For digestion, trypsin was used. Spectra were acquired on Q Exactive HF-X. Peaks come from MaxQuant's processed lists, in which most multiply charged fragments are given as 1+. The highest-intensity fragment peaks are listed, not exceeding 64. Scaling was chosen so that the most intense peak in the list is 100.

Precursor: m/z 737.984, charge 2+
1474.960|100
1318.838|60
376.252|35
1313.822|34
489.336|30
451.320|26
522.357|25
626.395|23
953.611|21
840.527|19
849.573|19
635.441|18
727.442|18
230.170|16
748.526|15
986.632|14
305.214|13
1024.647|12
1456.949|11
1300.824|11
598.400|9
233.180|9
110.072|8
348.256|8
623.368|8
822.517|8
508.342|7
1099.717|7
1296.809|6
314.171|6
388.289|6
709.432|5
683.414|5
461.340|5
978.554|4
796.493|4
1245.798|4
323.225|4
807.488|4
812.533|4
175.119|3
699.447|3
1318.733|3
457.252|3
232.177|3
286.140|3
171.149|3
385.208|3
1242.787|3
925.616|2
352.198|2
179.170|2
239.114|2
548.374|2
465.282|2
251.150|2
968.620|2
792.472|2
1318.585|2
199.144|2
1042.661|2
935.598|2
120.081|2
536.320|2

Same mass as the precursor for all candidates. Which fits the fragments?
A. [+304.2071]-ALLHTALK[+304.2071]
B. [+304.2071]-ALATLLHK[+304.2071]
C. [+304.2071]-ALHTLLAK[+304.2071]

C; [+304.2071]-ALHTLLAK[+304.2071].

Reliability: very strong, 99%
Assigned peaks: 110.072 [imm. H], 239.114 [HT internal], 251.150 [LH internal], 305.214 [tag ion], 348.256 [a1], 352.198 [LHT internal], 376.252 [b1], 451.320 [y1], 461.340 [a2], 465.282 [LHTL internal], 489.336 [b2], 522.357 [y2], 598.400 [a3], 626.395 [b3], 635.441 [y3], 699.447 [a4], 709.432 [b4-H2O], 727.442 [b4], 748.526 [y4], 812.533 [a5], 822.517 [b5-H2O], 840.527 [b5], 849.573 [y5], 925.616 [a6], 935.598 [b6-H2O], 953.611 [b6], 968.620 [y6-H2O], 986.632 [y6], 1024.647 [b7], 1099.717 [y7], 1474.960 [precursor]